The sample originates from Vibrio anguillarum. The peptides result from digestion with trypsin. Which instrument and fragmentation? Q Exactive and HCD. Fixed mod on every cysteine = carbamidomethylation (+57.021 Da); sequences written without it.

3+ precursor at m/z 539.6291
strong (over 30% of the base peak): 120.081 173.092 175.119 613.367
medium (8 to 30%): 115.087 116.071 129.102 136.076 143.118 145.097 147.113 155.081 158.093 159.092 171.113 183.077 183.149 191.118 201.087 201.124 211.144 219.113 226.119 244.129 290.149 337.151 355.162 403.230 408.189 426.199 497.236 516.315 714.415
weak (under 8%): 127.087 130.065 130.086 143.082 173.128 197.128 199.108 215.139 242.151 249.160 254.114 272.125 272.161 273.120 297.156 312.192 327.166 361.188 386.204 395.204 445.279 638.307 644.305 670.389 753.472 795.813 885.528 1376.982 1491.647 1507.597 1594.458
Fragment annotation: 120.08 (Imm-F); 175.12 (y1); 613.37 (y5); 173.09 (a2); 183.15 (internal-PI-CO); 403.23 (y3); 211.14 (internal-PI); 290.15 (y2); 219.11 (internal-AF); 171.11 (internal-AV); 191.12 (internal-AF-CO); 201.12 (internal-VT); 714.42 (y6); 143.12 (internal-AV-CO); 516.32 (y4); 355.16 (b4-H2O); 426.20 (b5-H2O); 201.09 (b2); 497.24 (b6-H2O); 183.08 (b2-H2O); 115.09 (internal-AA-CO); 158.09 (y1-NH3); 244.13 (a3); 143.08 (internal-AA); 254.11 (b3-H2O); 273.12 (y2-NH3); 386.20 (y3-NH3); 199.11 (internal-TP); 361.19 (internal-AAFA); 173.13 (internal-VT-CO); 242.15 (internal-AAV); 644.31 (b7-H2O); 272.16 (internal-AVT); 312.19 (internal-TPI); 272.13 (b3)
Likeliest peptide: EAATAAFAAVTPILDR
How sure: very strong
Not ruled out: none
PTMs: none
Formula: C72H117N19O23
Error: +5.3 ppm
Share of listed intensity explained: 71%
Backbone bonds with an ion: 8 of 15
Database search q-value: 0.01
From protein: Small ribosomal subunit protein bS20 (rpsT, A0A191W1V9)
Location: 45-60
Species: Vibrio anguillarum
Residues whose order the peaks leave open: E1-A2, T4-V10